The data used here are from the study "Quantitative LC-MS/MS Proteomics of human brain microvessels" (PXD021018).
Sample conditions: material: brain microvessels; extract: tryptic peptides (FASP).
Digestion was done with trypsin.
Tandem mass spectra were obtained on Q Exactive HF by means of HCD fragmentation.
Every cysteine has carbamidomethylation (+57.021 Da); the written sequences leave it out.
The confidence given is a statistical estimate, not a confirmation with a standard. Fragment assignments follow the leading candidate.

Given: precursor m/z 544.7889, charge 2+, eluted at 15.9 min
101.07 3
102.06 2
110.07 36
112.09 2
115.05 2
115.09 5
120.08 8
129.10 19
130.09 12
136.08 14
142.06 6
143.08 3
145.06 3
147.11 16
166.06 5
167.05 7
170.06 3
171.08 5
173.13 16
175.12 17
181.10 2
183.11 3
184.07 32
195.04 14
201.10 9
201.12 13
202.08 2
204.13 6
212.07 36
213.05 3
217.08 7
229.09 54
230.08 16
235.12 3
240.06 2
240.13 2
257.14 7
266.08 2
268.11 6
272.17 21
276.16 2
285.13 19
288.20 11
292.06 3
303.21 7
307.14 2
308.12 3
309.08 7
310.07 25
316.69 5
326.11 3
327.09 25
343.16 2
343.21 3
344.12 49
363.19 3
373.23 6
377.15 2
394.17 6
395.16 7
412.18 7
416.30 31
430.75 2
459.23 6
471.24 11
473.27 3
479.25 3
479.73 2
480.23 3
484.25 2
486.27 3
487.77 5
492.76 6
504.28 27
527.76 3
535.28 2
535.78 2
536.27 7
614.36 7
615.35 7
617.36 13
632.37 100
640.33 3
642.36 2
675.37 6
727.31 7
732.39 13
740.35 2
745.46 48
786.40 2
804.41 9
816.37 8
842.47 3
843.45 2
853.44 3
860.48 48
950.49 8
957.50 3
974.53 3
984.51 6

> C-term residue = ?
Lysine (K).

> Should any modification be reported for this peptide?
No modifications to list.

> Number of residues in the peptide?
9 residues long.

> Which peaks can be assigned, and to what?
147.11: y1 +K
303.21: y2 +R
416.30: y3 +L
632.37: y5 +SE
316.69: y5^2
745.46: y6 +I
373.23: y6^2
860.48: y7 +D
430.75: y7^2
974.53: y8 +N
487.77: y8^2
229.09: b2 +NN
344.12: b3 +D
129.10: y1-H2O
130.09: y1-NH3
614.36: y5-H2O
615.35: y5-NH3
842.47: y7-H2O
843.45: y7-NH3
957.50: y8-NH3
479.25: y8-NH3^2
212.07: b2-NH3
326.11: b3-H2O
327.09: b3-NH3
201.10: a2
536.27: precursor-NH3^2
173.13: internal-IS-CO
183.11: internal-IS-H2O
201.12: internal-IS
202.08: internal-ND-CO
217.08: internal-SE
230.08: internal-ND
343.16: internal-NDI
486.27: internal-SELR
102.06: imm. E
112.09: imm. R-NH3

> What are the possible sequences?
NNDISELRK
P(correct): 99%

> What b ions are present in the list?
b2 and b3.